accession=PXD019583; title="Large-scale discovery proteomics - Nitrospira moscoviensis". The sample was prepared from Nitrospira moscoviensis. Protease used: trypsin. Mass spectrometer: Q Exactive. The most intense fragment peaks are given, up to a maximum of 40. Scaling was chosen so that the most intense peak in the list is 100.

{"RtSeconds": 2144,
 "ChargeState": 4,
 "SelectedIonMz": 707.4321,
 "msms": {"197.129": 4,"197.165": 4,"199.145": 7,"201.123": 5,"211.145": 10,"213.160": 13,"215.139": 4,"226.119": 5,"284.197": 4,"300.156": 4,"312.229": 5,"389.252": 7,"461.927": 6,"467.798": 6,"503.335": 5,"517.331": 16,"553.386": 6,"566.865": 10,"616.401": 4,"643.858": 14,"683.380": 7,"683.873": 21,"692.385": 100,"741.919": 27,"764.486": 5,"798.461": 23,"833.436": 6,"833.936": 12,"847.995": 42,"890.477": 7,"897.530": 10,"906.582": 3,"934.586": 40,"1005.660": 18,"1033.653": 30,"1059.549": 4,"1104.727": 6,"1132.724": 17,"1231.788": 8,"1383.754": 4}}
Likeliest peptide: GLLIRPLGNVVVLVPPLSVSREELTR
Posterior probability: 90%
Elemental formula: C128H224N36O35 | Precursor error: +4.9 ppm | Share of listed intensity explained: 92% | Protein: Adenosylmethionine-8-amino-7-oxononanoate aminotransferase (bioA, A0A0K2GFS8) | Position in protein: 415-440 | Species: Nitrospira moscoviensis | Order taken from the database: G1-L3, I4-R5, P6-N9, P16-V19, S20-E23, L24-R26
Annotated peaks:
mz,ion
692.385,y12++
847.995,y15++
934.586,b9
1033.653,b10
741.919,y13++
798.461,y14++
683.873,y12-NH3++
1005.660,a10
1132.724,b11
517.331,b10++
643.858,y11++
213.160,int(VL)
211.145,int(PL)
566.865,b11++
897.530,y16++
1231.788,b12
199.145,int(VV)
683.380,y12-H2O++
389.252,y3
890.477,y7
461.927,y12+++
467.798,b9++
1104.727,a11
553.386,b5
201.123,int(LS)
312.229,int(VVL)
197.129,int(VP)
616.401,b12++
215.139,int(LT)
284.197,b3
1383.754,y12
1059.549,y9-NH3